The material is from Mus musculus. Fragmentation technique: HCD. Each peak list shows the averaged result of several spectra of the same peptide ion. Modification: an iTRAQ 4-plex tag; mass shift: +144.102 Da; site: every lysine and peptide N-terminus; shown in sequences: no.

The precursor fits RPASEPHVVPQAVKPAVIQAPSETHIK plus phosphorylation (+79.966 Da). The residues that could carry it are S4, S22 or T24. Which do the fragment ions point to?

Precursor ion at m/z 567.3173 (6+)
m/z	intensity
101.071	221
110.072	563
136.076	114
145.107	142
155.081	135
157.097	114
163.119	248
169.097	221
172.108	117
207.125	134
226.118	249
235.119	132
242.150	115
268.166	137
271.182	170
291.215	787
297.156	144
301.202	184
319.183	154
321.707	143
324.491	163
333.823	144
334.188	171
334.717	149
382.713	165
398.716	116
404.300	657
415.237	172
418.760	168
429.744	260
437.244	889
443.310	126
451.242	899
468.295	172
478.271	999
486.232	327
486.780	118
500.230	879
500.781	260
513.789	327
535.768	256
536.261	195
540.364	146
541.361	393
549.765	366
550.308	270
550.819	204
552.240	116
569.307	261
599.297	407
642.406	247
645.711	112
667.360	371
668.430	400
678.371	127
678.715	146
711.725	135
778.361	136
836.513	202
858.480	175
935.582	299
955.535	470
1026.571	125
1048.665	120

It is S4, and not S22, that fits y7²⁺ at 478.271, b7²⁺ at 500.230 and y7 at 955.535. On the basis of y7²⁺ at 478.271, b7²⁺ at 500.230 and y7 at 955.535, the site that fits is S4, not T24. Localized to S4: RPAS(ph)EPHVVPQAVKPAVIQAPSETHIK.

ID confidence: 99%
Fragment annotation:
immonium Q	101.07
immonium H	110.07
whole tag	145.11
int(PA)	169.10
int(PH-CO)	207.13
int(PQ)	226.12
int(PH)	235.12
int(IQ)	242.15
int(PAV)	268.17
y3²⁺	271.18
y1	291.22
int(PQA)	297.16
y7³⁺	319.18
y4²⁺	321.71
b7³⁺	333.82
b5-H3PO4²⁺	334.19
b6-H3PO4²⁺	382.71
y2	404.30
y6²⁺	429.74
int(AVK)	443.31
b7-H3PO4²⁺	451.24
y7²⁺	478.27
b7²⁺	500.23
b8-H3PO4²⁺	500.78
y8²⁺	513.79
int(AVKP)	540.36
y3	541.36
b8²⁺	549.77
b9-H3PO4²⁺	550.31
b9-H3PO4²⁺+i	550.82
int(PSETH)	552.24
y9-NH3²⁺	569.31
b9²⁺	599.30
y4	642.41
b5-H3PO4	667.36
int(PQAVK)	668.43
b16³⁺	678.37
b16³⁺+i	678.72
y6	858.48
y7	955.54
y8	1026.57